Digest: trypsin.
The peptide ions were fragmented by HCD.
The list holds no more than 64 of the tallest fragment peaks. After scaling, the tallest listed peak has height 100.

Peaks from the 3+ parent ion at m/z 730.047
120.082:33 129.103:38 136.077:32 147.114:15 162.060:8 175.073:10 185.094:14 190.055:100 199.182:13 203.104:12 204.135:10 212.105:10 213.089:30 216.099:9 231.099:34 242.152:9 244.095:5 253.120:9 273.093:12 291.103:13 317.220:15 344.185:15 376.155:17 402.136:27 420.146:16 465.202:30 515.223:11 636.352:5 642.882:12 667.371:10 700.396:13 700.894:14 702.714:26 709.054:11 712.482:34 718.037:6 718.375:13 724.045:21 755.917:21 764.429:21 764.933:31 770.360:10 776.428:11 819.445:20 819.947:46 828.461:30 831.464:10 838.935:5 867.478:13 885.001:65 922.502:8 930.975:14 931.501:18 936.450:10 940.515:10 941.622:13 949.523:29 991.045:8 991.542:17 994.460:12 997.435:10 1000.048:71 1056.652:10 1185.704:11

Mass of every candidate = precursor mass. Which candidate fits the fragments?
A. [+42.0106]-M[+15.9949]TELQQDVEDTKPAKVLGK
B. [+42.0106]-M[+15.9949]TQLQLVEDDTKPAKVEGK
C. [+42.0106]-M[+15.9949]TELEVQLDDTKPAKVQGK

Selected: A, [+42.0106]-M[+15.9949]TELQQDVEDTKPAKVLGK.

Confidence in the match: 99%
Annotation: 147.114 y1; 204.135 y2; 317.220 y3; 712.482 y7; 941.622 y9; 1056.652 y10; 1185.704 y11; 642.882 y12^2; 700.396 y13^2; 764.429 y14^2; 828.461 y15^2; 885.001 y16^2; 949.523 y17^2; 1000.048 y18^2; 190.055 b1; 291.103 b2; 420.146 b3; 129.103 y1-18; 755.917 y14-17^2; 819.445 y15-18^2; 819.947 y15-17^2; 940.515 y17-18^2; 991.045 y18-18^2; 991.542 y18-17^2; 273.093 b2-18; 402.136 b3-18; 515.223 b4-18; 162.060 a1; 724.045 precursor-18^3; 203.104 int. TE-28; 213.089 int. TE-18; 216.099 int. QD-28; 231.099 int. TE; 242.152 int. LQ; 244.095 int. QD; 344.185 int. TEL; 700.894 y13^2 isotope; 764.933 y14^2 isotope